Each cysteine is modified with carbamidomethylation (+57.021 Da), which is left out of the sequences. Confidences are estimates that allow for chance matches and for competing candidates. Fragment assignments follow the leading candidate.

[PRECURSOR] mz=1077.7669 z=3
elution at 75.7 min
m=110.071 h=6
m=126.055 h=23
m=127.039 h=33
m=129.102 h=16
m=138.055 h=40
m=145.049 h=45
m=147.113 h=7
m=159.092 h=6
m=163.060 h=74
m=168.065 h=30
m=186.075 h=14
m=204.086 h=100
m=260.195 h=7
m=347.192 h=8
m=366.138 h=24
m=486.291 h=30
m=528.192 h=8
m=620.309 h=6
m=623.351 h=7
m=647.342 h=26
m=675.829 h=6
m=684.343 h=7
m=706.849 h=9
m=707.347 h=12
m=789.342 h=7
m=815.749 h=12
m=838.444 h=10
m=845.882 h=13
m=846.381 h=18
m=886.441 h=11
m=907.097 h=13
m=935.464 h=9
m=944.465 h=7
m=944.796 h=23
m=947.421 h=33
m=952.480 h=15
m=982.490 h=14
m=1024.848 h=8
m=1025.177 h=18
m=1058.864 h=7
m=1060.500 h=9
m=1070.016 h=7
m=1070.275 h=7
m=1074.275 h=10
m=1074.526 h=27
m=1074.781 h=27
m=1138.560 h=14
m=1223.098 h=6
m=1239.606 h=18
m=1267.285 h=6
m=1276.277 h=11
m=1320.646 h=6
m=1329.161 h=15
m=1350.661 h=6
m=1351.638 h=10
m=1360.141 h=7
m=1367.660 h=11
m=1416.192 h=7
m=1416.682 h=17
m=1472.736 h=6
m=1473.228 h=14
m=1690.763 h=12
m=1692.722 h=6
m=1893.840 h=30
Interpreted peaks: none
Best match: not identified
Measured neutral mass: 3230.279 Da

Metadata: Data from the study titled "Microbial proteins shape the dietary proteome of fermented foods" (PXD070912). The enzyme used for digestion was trypsin. Spectra were acquired by HCD fragmentation; the instrument was Orbitrap Exploris 480.